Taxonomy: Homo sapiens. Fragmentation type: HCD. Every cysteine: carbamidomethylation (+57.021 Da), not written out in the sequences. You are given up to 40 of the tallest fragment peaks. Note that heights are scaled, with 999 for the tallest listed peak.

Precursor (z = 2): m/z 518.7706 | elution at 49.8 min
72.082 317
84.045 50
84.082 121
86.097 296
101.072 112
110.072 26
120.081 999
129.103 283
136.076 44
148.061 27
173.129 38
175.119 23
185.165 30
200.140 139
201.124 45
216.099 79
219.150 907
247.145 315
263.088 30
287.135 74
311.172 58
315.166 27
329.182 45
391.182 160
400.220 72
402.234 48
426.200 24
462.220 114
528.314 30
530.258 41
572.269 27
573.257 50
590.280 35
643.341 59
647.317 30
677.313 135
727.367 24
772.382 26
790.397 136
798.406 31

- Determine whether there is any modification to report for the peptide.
  Negative.

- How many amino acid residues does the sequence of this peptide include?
  The peptide is 9 residues long.

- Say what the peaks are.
  y1 +E 148.061, y2 +D 263.088, y3 +K 391.182, y4 +A 462.220, y5 +Q 590.280, y6 +S 677.313, y7 +L 790.397, b2 +FV 247.145, y5-H2O 572.269, y5-NH3 573.257, y7-H2O 772.382, a2 219.150, int(LS-CO) 173.129, int(AK) 200.140, int(LS) 201.124, int(SQ) 216.099, int(SQA) 287.135, int(LSQ-H2O) 311.172, int(AKD) 315.166, int(LSQ) 329.182, int(LSQA) 400.220, imm. V 72.082, imm. E-H2O 84.045, imm. K-NH3 84.082, imm. L/I 86.097, imm. Q 101.072, imm. F 120.081

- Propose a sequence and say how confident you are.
  FVLSQAKDE
Estimated confidence: secure, 99%

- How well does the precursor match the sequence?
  +2.9 ppm, based on a calculated m/z of 518.7691.

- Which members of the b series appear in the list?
  b2.